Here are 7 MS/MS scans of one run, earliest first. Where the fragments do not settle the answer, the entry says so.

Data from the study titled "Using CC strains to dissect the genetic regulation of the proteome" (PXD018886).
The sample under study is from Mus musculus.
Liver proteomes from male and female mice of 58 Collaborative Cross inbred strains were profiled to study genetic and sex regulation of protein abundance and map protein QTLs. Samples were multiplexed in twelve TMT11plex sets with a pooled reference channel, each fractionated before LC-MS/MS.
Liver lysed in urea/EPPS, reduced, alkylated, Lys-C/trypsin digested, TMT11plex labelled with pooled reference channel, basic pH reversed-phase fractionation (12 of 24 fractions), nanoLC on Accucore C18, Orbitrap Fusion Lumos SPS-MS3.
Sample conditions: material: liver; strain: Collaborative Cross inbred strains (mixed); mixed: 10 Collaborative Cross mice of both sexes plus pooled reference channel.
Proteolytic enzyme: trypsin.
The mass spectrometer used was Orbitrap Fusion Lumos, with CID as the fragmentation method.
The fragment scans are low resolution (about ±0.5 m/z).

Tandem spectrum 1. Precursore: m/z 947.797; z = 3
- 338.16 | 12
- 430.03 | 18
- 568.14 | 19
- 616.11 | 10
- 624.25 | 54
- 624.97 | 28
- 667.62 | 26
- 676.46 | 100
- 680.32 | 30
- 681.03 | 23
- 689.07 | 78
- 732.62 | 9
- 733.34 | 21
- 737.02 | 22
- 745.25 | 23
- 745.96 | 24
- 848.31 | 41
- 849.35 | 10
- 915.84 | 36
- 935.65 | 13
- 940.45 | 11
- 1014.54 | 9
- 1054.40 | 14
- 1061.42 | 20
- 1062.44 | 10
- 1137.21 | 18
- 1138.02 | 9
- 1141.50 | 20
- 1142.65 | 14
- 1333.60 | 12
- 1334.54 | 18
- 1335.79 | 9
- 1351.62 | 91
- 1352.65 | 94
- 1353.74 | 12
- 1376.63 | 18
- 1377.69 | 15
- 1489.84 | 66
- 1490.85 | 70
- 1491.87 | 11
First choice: [TMT6plex]-SATC[Carbamidomethyl]AQVNWEIPLSNGTDVTEYR picked at isotope +1
Est. probability: 90%
Assignments:
- 338.16 | 12 (y2)
- 430.03 | 18 (?)
- 568.14 | 19 (y4)
- 616.11 | 10 (?)
- 624.25 | 54 (b9²⁺)
- 624.97 | 28 (?)
- 667.62 | 26 (?)
- 676.46 | 100 (y12²⁺)
- 680.32 | 30 (?)
- 681.03 | 23 (?)
- 689.07 | 78 (b10²⁺)
- 732.62 | 9 (?)
- 733.34 | 21 (y13²⁺)
- 737.02 | 22 (?)
- 745.25 | 23 (b11²⁺)
- 745.96 | 24 (?)
- 848.31 | 41 (b6)
- 849.35 | 10 (b6 M+1)
- 915.84 | 36 (?)
- 935.65 | 13 (?)
- 940.45 | 11 (y8)
- 1014.54 | 9 (?)
- 1054.40 | 14 (y9)
- 1061.42 | 20 (b8)
- 1062.44 | 10 (b8 M+1)
- 1137.21 | 18 (b19²⁺)
- 1138.02 | 9 (?)
- 1141.50 | 20 (y10)
- 1142.65 | 14 (y10 M+1)
- 1333.60 | 12 (b22²⁺ or y12-H2O)
- 1334.54 | 18 (y12-NH3)
- 1335.79 | 9 (?)
- 1351.62 | 91 (y12)
- 1352.65 | 94 (y12 M+1)
- 1353.74 | 12 (?)
- 1376.63 | 18 (b10)
- 1377.69 | 15 (b10 M+1)
- 1489.84 | 66 (b11)
- 1490.85 | 70 (b11 M+1)
- 1491.87 | 11 (?)

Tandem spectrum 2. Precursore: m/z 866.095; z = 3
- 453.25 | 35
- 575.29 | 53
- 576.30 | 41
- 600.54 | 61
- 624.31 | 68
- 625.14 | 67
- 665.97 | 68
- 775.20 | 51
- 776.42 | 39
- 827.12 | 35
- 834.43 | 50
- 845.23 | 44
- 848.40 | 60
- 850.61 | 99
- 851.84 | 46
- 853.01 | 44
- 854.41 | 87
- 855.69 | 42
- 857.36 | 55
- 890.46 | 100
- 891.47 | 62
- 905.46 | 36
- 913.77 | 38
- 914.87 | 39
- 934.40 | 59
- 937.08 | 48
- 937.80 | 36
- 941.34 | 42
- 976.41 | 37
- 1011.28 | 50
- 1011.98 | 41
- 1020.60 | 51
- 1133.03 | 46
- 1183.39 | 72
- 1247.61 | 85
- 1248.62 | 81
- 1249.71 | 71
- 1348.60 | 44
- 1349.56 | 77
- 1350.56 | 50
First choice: [TMT6plex]-AEM[Oxidation]VVDPETMPYLDIANQTGR picked at isotope +1
Est. probability: 40%
Assignments:
- 453.25 | 35 (?)
- 575.29 | 53 (y5)
- 576.30 | 41 (?)
- 600.54 | 61 (?)
- 624.31 | 68 (y11²⁺)
- 625.14 | 67 (?)
- 665.97 | 68 (b10-H2O²⁺)
- 775.20 | 51 (?)
- 776.42 | 39 (?)
- 827.12 | 35 (?)
- 834.43 | 50 (?)
- 845.23 | 44 (?)
- 848.40 | 60 (?)
- 850.61 | 99 (?)
- 851.84 | 46 (?)
- 853.01 | 44 (?)
- 854.41 | 87 (?)
- 855.69 | 42 (?)
- 857.36 | 55 (?)
- 890.46 | 100 (b6)
- 891.47 | 62 (b6 M+1)
- 905.46 | 36 (?)
- 913.77 | 38 (?)
- 914.87 | 39 (?)
- 934.40 | 59 (?)
- 937.08 | 48 (?)
- 937.80 | 36 (?)
- 941.34 | 42 (?)
- 976.41 | 37 (?)
- 1011.28 | 50 (b16²⁺)
- 1011.98 | 41 (?)
- 1020.60 | 51 (?)
- 1133.03 | 46 (?)
- 1183.39 | 72 (?)
- 1247.61 | 85 (y11)
- 1248.62 | 81 (y11 M+1)
- 1249.71 | 71 (?)
- 1348.60 | 44 (b10)
- 1349.56 | 77 (?)
- 1350.56 | 50 (?)

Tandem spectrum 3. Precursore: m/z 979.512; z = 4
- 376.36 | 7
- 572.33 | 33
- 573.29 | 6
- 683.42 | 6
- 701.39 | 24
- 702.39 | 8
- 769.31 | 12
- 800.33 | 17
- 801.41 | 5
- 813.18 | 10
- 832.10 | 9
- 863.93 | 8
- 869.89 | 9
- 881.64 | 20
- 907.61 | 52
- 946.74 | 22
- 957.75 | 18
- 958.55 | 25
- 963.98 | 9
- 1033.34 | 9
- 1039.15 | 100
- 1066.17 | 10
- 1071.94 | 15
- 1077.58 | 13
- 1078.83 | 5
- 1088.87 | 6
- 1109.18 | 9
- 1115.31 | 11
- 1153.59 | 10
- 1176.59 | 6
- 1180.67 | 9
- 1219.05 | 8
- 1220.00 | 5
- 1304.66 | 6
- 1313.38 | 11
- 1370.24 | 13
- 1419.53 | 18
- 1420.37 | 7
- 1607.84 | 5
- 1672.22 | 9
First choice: [TMT6plex]-K[TMT6plex]PTTDEGTASSEVNATEEMSTLVNYVEPVK[TMT6plex] picked at isotope +1
Est. probability: 90%
Assignments:
- 376.36 | 7 (y1)
- 572.33 | 33 (y3)
- 573.29 | 6 (y3 M+1)
- 683.42 | 6 (y4-H2O)
- 701.39 | 24 (y4)
- 702.39 | 8 (y4 M+1)
- 769.31 | 12 (?)
- 800.33 | 17 (y5)
- 801.41 | 5 (y5 M+1)
- 813.18 | 10 (?)
- 832.10 | 9 (b12²⁺)
- 863.93 | 8 (?)
- 869.89 | 9 (y13²⁺)
- 881.64 | 20 (b13²⁺)
- 907.61 | 52 (?)
- 946.74 | 22 (?)
- 957.75 | 18 (?)
- 958.55 | 25 (?)
- 963.98 | 9 (?)
- 1033.34 | 9 (?)
- 1039.15 | 100 (?)
- 1066.17 | 10 (?)
- 1071.94 | 15 (?)
- 1077.58 | 13 (y7)
- 1078.83 | 5 (?)
- 1088.87 | 6 (b17²⁺)
- 1109.18 | 9 (?)
- 1115.31 | 11 (?)
- 1153.59 | 10 (b18²⁺)
- 1176.59 | 6 (y8)
- 1180.67 | 9 (?)
- 1219.05 | 8 (b19²⁺)
- 1220.00 | 5 (?)
- 1304.66 | 6 (?)
- 1313.38 | 11 (b21²⁺ or y22²⁺)
- 1370.24 | 13 (?)
- 1419.53 | 18 (b23²⁺)
- 1420.37 | 7 (?)
- 1607.84 | 5 (?)
- 1672.22 | 9 (b27²⁺)

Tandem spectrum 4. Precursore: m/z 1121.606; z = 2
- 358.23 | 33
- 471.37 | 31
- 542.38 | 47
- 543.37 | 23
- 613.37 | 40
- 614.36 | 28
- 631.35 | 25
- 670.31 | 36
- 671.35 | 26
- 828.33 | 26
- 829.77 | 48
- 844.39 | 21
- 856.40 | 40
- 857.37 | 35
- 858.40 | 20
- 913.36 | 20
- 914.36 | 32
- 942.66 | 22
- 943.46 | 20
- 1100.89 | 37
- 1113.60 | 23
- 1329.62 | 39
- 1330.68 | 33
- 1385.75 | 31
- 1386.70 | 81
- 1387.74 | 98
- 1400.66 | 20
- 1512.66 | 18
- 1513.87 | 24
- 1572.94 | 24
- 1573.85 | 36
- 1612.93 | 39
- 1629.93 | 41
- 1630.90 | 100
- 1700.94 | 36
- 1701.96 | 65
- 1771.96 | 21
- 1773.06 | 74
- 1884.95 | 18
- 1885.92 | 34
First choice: [TMT6plex]-QLAAGWGPC[Carbamidomethyl]EVLVSN[Deamidated]ALAR
Est. probability: 85%
Assignments:
- 358.23 | 33 (b1)
- 471.37 | 31 (b2)
- 542.38 | 47 (b3)
- 543.37 | 23 (?)
- 613.37 | 40 (b4)
- 614.36 | 28 (?)
- 631.35 | 25 (?)
- 670.31 | 36 (b5)
- 671.35 | 26 (?)
- 828.33 | 26 (a6)
- 829.77 | 48 (?)
- 844.39 | 21 (y8)
- 856.40 | 40 (b6)
- 857.37 | 35 (?)
- 858.40 | 20 (?)
- 913.36 | 20 (b7)
- 914.36 | 32 (?)
- 942.66 | 22 (?)
- 943.46 | 20 (?)
- 1100.89 | 37 (?)
- 1113.60 | 23 (?)
- 1329.62 | 39 (y12)
- 1330.68 | 33 (y12 M+1)
- 1385.75 | 31 (?)
- 1386.70 | 81 (y13)
- 1387.74 | 98 (?)
- 1400.66 | 20 (?)
- 1512.66 | 18 (?)
- 1513.87 | 24 (?)
- 1572.94 | 24 (y14)
- 1573.85 | 36 (?)
- 1612.93 | 39 (?)
- 1629.93 | 41 (y15)
- 1630.90 | 100 (?)
- 1700.94 | 36 (y16)
- 1701.96 | 65 (?)
- 1771.96 | 21 (y17)
- 1773.06 | 74 (?)
- 1884.95 | 18 (y18)
- 1885.92 | 34 (?)

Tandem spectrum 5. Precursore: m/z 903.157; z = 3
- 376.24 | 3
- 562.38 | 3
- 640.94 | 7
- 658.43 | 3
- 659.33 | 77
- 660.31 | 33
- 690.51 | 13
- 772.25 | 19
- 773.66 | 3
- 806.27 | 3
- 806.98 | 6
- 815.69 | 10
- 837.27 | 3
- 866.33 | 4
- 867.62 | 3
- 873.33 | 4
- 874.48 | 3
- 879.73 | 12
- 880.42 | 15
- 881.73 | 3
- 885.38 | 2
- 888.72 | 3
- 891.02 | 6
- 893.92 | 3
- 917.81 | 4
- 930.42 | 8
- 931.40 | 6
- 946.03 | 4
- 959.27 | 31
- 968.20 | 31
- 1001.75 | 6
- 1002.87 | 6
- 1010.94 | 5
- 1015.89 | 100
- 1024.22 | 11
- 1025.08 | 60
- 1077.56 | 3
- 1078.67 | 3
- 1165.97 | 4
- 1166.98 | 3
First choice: [TMT6plex]-HGVLLTEDGEVYSFGTLPWK[TMT6plex] picked at isotope +1
Est. probability: 99%
Assignments:
- 376.24 | 3 (y1)
- 562.38 | 3 (y2)
- 640.94 | 7 (b10²⁺)
- 658.43 | 3 (?)
- 659.33 | 77 (y3)
- 660.31 | 33 (y3 M+1)
- 690.51 | 13 (b11²⁺)
- 772.25 | 19 (y4)
- 773.66 | 3 (?)
- 806.27 | 3 (?)
- 806.98 | 6 (?)
- 815.69 | 10 (b13²⁺)
- 837.27 | 3 (?)
- 866.33 | 4 (?)
- 867.62 | 3 (?)
- 873.33 | 4 (y5)
- 874.48 | 3 (?)
- 879.73 | 12 (b14-H2O²⁺)
- 880.42 | 15 (?)
- 881.73 | 3 (?)
- 885.38 | 2 (?)
- 888.72 | 3 (b14²⁺)
- 891.02 | 6 (?)
- 893.92 | 3 (?)
- 917.81 | 4 (?)
- 930.42 | 8 (y6)
- 931.40 | 6 (y6 M+1)
- 946.03 | 4 (?)
- 959.27 | 31 (?)
- 968.20 | 31 (b16²⁺)
- 1001.75 | 6 (?)
- 1002.87 | 6 (?)
- 1010.94 | 5 (?)
- 1015.89 | 100 (?)
- 1024.22 | 11 (b17²⁺)
- 1025.08 | 60 (?)
- 1077.56 | 3 (y7)
- 1078.67 | 3 (y7 M+1)
- 1165.97 | 4 (b19²⁺)
- 1166.98 | 3 (?)

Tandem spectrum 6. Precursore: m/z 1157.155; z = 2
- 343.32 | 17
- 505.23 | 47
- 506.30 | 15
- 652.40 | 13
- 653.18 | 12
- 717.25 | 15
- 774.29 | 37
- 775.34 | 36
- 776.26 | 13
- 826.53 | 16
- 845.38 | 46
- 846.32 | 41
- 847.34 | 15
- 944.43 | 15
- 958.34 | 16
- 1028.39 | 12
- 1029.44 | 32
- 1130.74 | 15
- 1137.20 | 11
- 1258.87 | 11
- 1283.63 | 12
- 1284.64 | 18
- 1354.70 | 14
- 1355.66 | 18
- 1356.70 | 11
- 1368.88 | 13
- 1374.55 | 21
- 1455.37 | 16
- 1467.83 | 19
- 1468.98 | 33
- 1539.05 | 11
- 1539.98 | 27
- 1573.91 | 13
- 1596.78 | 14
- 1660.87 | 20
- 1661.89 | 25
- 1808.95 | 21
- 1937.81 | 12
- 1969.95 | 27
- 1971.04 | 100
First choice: [TMT6plex]-IPIVSSMAEPLVAGPDEK[TMT6plex] picked at isotope +2
Est. probability: 99%
Assignments:
- 343.32 | 17 (b1)
- 505.23 | 47 (y2)
- 506.30 | 15 (y2 M+1)
- 652.40 | 13 (b4)
- 653.18 | 12 (?)
- 717.25 | 15 (y4)
- 774.29 | 37 (y5)
- 775.34 | 36 (?)
- 776.26 | 13 (?)
- 826.53 | 16 (b6)
- 845.38 | 46 (y6)
- 846.32 | 41 (?)
- 847.34 | 15 (?)
- 944.43 | 15 (y7)
- 958.34 | 16 (?)
- 1028.39 | 12 (b8)
- 1029.44 | 32 (?)
- 1130.74 | 15 (?)
- 1137.20 | 11 (?)
- 1258.87 | 11 (?)
- 1283.63 | 12 (y10)
- 1284.64 | 18 (?)
- 1354.70 | 14 (y11)
- 1355.66 | 18 (?)
- 1356.70 | 11 (?)
- 1368.88 | 13 (?)
- 1374.55 | 21 (?)
- 1455.37 | 16 (?)
- 1467.83 | 19 (y12-H2O)
- 1468.98 | 33 (?)
- 1539.05 | 11 (?)
- 1539.98 | 27 (?)
- 1573.91 | 13 (?)
- 1596.78 | 14 (?)
- 1660.87 | 20 (?)
- 1661.89 | 25 (?)
- 1808.95 | 21 (?)
- 1937.81 | 12 (?)
- 1969.95 | 27 (?)
- 1971.04 | 100 (?)

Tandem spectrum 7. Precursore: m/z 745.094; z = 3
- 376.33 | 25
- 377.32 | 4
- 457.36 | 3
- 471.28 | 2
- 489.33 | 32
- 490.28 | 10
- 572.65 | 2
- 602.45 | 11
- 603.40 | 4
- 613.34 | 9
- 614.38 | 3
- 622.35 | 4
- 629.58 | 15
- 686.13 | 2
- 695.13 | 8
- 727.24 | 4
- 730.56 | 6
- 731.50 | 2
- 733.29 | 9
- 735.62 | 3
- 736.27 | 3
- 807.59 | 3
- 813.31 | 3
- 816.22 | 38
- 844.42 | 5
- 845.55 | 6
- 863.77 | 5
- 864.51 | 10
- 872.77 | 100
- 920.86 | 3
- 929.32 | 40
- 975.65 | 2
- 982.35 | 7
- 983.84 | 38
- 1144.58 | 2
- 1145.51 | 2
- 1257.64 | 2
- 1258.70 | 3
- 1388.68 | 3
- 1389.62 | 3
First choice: [TMT6plex]-QVGVSLTDDLMNQLLK[TMT6plex] picked at isotope +1
Est. probability: 98%
Assignments:
- 376.33 | 25 (y1)
- 377.32 | 4 (y1 M+1)
- 457.36 | 3 (b2)
- 471.28 | 2 (y2-H2O)
- 489.33 | 32 (y2)
- 490.28 | 10 (y2 M+1)
- 572.65 | 2 (?)
- 602.45 | 11 (y3 or y8²⁺)
- 603.40 | 4 (?)
- 613.34 | 9 (b4)
- 614.38 | 3 (b4 M+1)
- 622.35 | 4 (?)
- 629.58 | 15 (b10²⁺)
- 686.13 | 2 (?)
- 695.13 | 8 (b11²⁺)
- 727.24 | 4 (?)
- 730.56 | 6 (y4)
- 731.50 | 2 (y4 M+1)
- 733.29 | 9 (?)
- 735.62 | 3 (?)
- 736.27 | 3 (?)
- 807.59 | 3 (?)
- 813.31 | 3 (b6)
- 816.22 | 38 (b13²⁺)
- 844.42 | 5 (y5)
- 845.55 | 6 (?)
- 863.77 | 5 (?)
- 864.51 | 10 (?)
- 872.77 | 100 (b14²⁺)
- 920.86 | 3 (?)
- 929.32 | 40 (b15²⁺)
- 975.65 | 2 (y6)
- 982.35 | 7 (?)
- 983.84 | 38 (?)
- 1144.58 | 2 (b9)
- 1145.51 | 2 (?)
- 1257.64 | 2 (b10)
- 1258.70 | 3 (?)
- 1388.68 | 3 (b11)
- 1389.62 | 3 (b11 M+1)